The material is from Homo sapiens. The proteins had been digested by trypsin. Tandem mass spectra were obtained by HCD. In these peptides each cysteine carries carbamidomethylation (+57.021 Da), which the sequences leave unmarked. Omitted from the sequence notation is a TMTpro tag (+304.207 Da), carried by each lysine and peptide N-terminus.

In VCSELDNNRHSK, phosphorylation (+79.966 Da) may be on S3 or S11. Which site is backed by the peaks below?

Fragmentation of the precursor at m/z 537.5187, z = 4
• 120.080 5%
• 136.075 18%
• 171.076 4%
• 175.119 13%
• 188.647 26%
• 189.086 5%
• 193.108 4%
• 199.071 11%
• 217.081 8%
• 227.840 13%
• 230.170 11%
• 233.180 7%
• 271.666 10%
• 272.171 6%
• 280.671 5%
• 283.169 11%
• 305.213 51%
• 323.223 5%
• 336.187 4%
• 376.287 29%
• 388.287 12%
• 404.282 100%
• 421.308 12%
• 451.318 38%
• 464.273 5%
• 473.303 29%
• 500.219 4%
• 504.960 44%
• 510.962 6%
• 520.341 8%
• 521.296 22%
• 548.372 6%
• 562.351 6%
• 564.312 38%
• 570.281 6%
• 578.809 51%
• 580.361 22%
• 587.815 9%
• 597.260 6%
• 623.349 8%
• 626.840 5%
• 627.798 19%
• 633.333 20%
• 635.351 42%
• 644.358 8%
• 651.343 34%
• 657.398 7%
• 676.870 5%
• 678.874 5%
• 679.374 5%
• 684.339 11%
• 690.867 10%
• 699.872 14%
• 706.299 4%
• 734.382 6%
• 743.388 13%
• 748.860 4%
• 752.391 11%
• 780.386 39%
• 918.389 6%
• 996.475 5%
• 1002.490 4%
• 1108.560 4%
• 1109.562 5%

The fragment evidence, y7(2+) at 627.798, b3 at 651.343 and b4 at 780.386, agrees with S11 but not with S3. The peptide is VCSELDNNRHS[Phospho]K, with the modification on S11.

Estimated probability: 0.99
What each peak is: y1 451.318; y6(2+) 570.281; y7(2+) 627.798; y8(2+) 684.339; y9(2+) 748.860; b1 404.282; b2 564.312; b3 651.343; b4 780.386; y2-H3PO4 520.341; y3-H3PO4 657.398; y5-H3PO4(2+) 464.273; y6-H3PO4(2+) 521.296; y7-H3PO4(2+) 578.809; y8-H3PO4(2+) 635.351; y9-H3PO4(2+) 699.872; y10-H3PO4(2+) 743.388; b3-H2O 633.333; a1 376.287; a3 623.349; a4 752.391; internal SE-CO 189.086; internal SE-H2O 199.071; internal SE 217.081; internal DNNR 500.219; tag ion 305.213